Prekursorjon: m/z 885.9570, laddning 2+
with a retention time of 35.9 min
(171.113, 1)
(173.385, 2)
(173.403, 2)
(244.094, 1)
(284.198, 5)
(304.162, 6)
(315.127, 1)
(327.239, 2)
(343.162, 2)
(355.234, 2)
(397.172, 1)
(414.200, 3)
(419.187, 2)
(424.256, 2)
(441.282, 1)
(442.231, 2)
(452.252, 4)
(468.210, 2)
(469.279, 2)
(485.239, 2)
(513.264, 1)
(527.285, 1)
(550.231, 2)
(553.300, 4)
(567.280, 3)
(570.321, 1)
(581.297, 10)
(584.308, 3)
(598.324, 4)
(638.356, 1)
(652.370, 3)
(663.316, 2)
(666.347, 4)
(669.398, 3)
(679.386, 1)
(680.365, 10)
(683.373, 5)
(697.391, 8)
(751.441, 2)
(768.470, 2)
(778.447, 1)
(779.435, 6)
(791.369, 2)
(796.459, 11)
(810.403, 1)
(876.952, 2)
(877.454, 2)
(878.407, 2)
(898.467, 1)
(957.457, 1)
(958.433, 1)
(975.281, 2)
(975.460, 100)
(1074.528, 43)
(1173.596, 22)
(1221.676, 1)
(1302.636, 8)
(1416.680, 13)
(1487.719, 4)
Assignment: IGLANEVVPSQLMDER
P(correct): 0.99
Mods: none; Chemical formula: C75H127N21O26S; Share of listed intensity explained: 86%; Backbone bonds with an ion: 13 of 15; Neutral mass: 1769.899 Da; Residues whose order the peaks leave open: I1-G2, E15-R16
Marked peaks: {"171.113": "b2", "244.094": "internal-NE", "284.198": "b3", "304.162": "y2", "327.239": "a4", "343.162": "internal-NEV", "355.234": "b4", "414.200": "internal-ANEV", "419.187": "y3", "441.282": "a5", "442.231": "internal-NEVV", "452.252": "b5-NH3", "469.279": "b5", "550.231": "y4", "581.297": "b6-NH3", "598.324": "b6", "663.316": "y5", "669.398": "a7", "679.386": "b7-H2O", "680.365": "b7-NH3", "697.391": "b7", "778.447": "b8-H2O", "779.435": "b8-NH3", "791.369": "y6", "796.459": "b8", "876.952": "p-H2O^2+", "877.454": "p-NH3^2+", "878.407": "y7", "957.457": "y8-H2O", "958.433": "y8-NH3", "975.460": "y8", "1074.528": "y9", "1173.596": "y10", "1221.676": "b12", "1302.636": "y11", "1416.680": "y12", "1487.719": "y13"}

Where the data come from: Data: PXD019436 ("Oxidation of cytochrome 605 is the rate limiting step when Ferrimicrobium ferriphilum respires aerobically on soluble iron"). Sample source (organism): Ferrimicrobium acidiphilum DSM 19497. Cells lysed in 1% SDS with sonication, reduced with TCEP, alkylated with iodoacetamide, chloroform-methanol precipitated, trypsin digested, SepPak cleaned, basic reverse phase fractionated into 12 fractions; nano C18 LC on Orbitrap Fusion, DDA HCD. Recorded for this sample: run type: fraction series; strain: DSM 19497; material: cells; fraction: basic reverse phase fraction 09. Protease: trypsin. Acquisition: HCD on Orbitrap Fusion.